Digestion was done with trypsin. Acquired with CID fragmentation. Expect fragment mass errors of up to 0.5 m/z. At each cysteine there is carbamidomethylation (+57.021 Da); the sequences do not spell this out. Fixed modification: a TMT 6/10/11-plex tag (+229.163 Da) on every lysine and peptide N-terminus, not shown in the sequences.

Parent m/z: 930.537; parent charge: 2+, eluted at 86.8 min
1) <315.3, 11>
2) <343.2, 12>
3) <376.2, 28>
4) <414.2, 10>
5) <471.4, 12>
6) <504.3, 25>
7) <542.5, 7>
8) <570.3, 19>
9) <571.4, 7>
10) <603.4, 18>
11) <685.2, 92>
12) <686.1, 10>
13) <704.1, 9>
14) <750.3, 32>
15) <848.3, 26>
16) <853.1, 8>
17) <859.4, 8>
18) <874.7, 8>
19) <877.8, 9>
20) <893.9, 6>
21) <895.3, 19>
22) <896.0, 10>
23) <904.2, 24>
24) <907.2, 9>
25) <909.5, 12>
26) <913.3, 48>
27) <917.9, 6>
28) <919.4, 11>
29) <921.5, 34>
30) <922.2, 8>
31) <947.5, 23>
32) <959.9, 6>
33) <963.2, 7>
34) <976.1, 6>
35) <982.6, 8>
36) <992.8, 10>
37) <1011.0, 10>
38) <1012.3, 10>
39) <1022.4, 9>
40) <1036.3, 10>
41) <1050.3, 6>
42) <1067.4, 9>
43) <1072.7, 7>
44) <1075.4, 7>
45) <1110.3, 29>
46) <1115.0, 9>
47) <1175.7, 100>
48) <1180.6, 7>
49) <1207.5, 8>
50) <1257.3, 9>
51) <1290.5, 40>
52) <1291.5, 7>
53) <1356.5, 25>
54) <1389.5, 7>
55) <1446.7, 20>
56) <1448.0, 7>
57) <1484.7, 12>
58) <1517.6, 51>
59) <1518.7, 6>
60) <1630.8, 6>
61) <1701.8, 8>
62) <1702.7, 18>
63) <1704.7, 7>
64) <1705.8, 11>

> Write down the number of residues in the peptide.
Residues: 12.

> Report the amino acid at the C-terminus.
Lysine [K].

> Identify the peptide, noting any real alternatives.
IAGVDYVYFVQK
Posterior probability: 99%

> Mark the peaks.
y7 = 1175.7 | b5 = 685.2 | y11 = 1517.6 | y5 = 913.3 | y8 = 1290.5 | prec-H2O^2 = 921.5 | y4 = 750.3 | b8 = 1110.3 | y1 = 376.2 | b6 = 848.3 | y2 = 504.3 | b10 = 1356.5 | b7 = 947.5 | y10 = 1446.7 | y5-H2O = 895.3 | b4 = 570.3 | y3 = 603.4 | b1 = 343.2 | b11 = 1484.7 | a1 = 315.3 | b5 iso1 = 686.1 | y6 = 1012.3 | b2 = 414.2 | b4 iso1 = 571.4 | y8 iso1 = 1291.5 | a4 = 542.5 | y9 = 1389.5 | y11 iso1 = 1518.7